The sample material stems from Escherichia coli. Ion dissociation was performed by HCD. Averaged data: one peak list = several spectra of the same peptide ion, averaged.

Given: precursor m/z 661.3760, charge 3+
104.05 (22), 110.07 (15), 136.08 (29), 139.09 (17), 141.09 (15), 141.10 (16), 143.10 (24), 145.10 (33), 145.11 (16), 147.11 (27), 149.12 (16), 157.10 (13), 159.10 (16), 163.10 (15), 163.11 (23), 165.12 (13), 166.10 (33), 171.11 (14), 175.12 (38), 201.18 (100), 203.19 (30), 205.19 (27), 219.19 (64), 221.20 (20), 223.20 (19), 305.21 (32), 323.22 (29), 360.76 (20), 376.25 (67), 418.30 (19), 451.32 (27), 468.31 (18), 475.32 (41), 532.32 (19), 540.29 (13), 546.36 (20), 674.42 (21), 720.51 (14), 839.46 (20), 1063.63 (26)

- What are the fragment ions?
  104.05: Imm-M, 175.12: y1, 305.21: intact tag, 360.76: y3 2+, 376.25: b1, 475.32: b2, 532.32: y6 2+, 546.36: b3, 674.42: b5, 720.51: y3, 1063.63: y6

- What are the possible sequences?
  [iTRAQ8plex]-AVAAGMNPMDLK[iTRAQ8plex]R
Match probability: 99%
Could also be: -

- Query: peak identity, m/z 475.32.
  The peak at m/z 475.32 is the ion b2, which here means the first 2 residues (AV), charge 1+.

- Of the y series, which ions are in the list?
  y1, y3 and y6.

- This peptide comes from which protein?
  Chaperonin GroEL (groEL, P0A6F5), residues 106 to 118.

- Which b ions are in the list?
  b1, b2, b3 and b5.